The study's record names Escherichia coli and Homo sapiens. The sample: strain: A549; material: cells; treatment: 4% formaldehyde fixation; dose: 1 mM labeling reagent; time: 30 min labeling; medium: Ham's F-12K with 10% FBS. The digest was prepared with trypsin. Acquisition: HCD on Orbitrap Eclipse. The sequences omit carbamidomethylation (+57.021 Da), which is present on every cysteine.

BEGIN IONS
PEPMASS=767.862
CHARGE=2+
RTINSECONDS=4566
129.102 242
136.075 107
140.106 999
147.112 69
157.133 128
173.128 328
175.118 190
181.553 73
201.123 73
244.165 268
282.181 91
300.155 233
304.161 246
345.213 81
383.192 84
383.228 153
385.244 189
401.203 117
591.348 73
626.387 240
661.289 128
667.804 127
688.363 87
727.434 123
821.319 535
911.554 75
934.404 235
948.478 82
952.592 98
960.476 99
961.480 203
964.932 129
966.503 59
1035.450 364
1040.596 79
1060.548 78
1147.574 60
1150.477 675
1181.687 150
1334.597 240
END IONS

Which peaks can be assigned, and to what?
173.128 [a2], 175.118 [y1], 201.123 [b2], 300.155 [K[Propionyl]D internal], 304.161 [y2], 383.192 [K[Propionyl]DT-H2O internal], 385.244 [b3], 401.203 [K[Propionyl]DT internal], 661.289 [y5], 667.804 [y10++], 821.319 [y6], 934.404 [y7], 1035.450 [y8], 1150.477 [y9], 1334.597 [y10]

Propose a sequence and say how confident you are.
* SIK[Propionyl]DTICNQDER (strong, 90%)

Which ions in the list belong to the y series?
y1, y2, y5, y6, y7, y8, y9 and y10.